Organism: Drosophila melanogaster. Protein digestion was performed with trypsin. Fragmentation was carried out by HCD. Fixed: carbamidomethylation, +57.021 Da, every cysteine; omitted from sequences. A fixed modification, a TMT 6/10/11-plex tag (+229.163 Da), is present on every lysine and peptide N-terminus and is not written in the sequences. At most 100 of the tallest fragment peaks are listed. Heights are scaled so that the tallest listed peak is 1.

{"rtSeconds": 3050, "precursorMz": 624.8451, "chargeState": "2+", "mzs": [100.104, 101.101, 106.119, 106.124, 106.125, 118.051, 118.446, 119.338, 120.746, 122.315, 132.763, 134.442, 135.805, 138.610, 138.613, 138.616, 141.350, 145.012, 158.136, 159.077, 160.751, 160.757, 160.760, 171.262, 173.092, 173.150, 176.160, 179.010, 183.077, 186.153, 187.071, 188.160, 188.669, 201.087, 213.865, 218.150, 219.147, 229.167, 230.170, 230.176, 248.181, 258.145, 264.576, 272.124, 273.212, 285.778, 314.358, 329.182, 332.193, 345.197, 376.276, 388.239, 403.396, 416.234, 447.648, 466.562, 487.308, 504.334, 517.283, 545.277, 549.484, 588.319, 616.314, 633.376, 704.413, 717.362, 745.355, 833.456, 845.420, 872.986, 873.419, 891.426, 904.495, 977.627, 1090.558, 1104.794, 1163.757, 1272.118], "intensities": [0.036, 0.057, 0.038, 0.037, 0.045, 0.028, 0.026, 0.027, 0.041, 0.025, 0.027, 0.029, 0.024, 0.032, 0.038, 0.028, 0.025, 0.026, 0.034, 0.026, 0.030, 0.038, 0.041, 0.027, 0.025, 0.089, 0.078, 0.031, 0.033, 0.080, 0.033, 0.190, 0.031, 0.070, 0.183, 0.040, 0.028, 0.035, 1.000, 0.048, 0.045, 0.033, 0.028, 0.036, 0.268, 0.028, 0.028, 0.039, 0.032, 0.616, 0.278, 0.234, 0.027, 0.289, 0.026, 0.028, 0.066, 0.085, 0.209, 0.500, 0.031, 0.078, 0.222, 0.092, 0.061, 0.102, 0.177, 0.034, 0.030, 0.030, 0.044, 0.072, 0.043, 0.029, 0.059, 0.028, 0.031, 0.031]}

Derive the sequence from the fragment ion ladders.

Converting the precursor at m/z 624.8451 (2+) to neutral mass gives 1247.676 Da.

The y ions, taken from the C-terminus, build up from water plus a proton (19.018):
y1 376.276: +357.258 = K(+229.16)
y2 504.334: +128.058 = Q
y3 633.376: +129.042 = E
y4 704.413: +71.037 = A
y5 833.456: +129.043 = E
y6 904.495: +71.039 = A
From the final y ion to the full peptide (MH+): 344.19 = D with the terminal +229.16

b series, N-terminal residue first, counted from a proton (1.007):
b1 345.197: +344.190 = D with the terminal +229.16
b2 416.234: +71.037 = A
b3 545.277: +129.043 = E
b4 616.314: +71.037 = A
b5 745.355: +129.041 = E
b6 873.419: +128.064 = Q
Whole peptide (MH+, less water) minus the last b ion: 357.25 = K(+229.16)

This spectrum was matched to DAEAEQK, which has a computed mass of 1247.676 Da.

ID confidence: 99%
Assignments:
173.092 AE-CO internal
183.077 AE-H2O internal
201.087 AE internal
230.170 whole tag
272.124 AEA internal
345.197 b1
376.276 y1
388.239 a2
416.234 b2
487.308 y2-NH3
504.334 y2
517.283 a3
545.277 b3
588.319 a4
616.314 b4
633.376 y3
704.413 y4
717.362 a5
745.355 b5
833.456 y5
845.420 a6
873.419 b6
904.495 y6